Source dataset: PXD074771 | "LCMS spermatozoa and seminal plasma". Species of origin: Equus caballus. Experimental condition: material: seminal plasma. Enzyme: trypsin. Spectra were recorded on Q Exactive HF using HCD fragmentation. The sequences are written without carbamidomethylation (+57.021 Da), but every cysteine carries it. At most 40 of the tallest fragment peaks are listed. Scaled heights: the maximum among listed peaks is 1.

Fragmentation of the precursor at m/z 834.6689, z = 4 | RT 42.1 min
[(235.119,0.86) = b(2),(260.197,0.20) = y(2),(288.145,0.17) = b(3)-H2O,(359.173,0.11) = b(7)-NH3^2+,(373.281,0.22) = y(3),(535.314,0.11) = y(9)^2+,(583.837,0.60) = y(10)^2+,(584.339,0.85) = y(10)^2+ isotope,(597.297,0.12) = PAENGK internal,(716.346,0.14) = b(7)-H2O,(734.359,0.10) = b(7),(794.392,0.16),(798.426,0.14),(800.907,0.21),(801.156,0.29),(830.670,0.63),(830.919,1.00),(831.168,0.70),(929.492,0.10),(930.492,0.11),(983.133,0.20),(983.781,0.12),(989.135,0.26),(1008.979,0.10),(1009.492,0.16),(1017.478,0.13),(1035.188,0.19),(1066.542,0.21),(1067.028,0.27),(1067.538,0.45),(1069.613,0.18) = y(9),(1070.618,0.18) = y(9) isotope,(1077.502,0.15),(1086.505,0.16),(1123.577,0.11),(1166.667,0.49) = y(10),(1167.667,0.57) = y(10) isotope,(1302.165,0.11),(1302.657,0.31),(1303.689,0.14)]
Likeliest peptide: HPAENGKPNFLNCYVSGFHPPEIEIDLLK - uncertain
Measured neutral mass: 3334.646 Da